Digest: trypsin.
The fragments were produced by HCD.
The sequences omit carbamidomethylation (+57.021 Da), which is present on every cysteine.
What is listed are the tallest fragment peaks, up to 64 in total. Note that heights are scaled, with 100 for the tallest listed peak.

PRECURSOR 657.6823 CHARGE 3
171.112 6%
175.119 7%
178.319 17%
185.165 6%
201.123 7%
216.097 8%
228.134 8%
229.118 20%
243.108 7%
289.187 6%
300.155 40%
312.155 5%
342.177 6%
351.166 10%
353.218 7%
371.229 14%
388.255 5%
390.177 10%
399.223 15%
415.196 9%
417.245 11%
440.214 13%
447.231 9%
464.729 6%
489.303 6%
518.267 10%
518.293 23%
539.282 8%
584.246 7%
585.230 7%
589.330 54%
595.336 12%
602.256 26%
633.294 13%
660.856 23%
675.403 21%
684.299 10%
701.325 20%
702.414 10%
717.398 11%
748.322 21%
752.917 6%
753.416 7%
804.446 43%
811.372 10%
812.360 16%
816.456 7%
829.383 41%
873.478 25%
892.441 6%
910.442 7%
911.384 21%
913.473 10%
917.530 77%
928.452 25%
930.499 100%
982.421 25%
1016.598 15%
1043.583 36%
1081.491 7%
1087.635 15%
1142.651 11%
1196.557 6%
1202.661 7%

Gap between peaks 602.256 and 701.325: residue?
The interval measures 99.069 and matches valine (V), residue mass 99.068.

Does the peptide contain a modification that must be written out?
No, nothing to report.

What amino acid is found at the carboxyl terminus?
K (lysine).

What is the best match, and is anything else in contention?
{"QNFPDVQVIGGNIATGAAAK": "almost certain, 99%"}

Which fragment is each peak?
ion	m/z
y3	289.19
y5	417.25
y6	518.29
y7	589.33
y8	702.41
y9	816.46
y10	873.48
y11	930.50
y12	1043.58
y13	1142.65
b2	243.11
b3	390.18
b5	602.26
b6	701.33
b7	829.38
b8	928.45
y2-NH3	201.12
y11-NH3	913.47
b5-H2O	584.25
b5-NH3	585.23
b6-NH3	684.30
b7-H2O	811.37
b7-NH3	812.36
b8-H2O	910.44
internal-IG	171.11
internal-VQ	228.13
internal-PDV	312.16
internal-IGGN	342.18
internal-PDVQ	440.21
internal-PDVQV	539.28

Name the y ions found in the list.
y3, y5, y6, y7, y8, y9, y10, y11, y12 and y13.

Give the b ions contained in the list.
b2, b3, b5, b6, b7 and b8.

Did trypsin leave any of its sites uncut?
None present.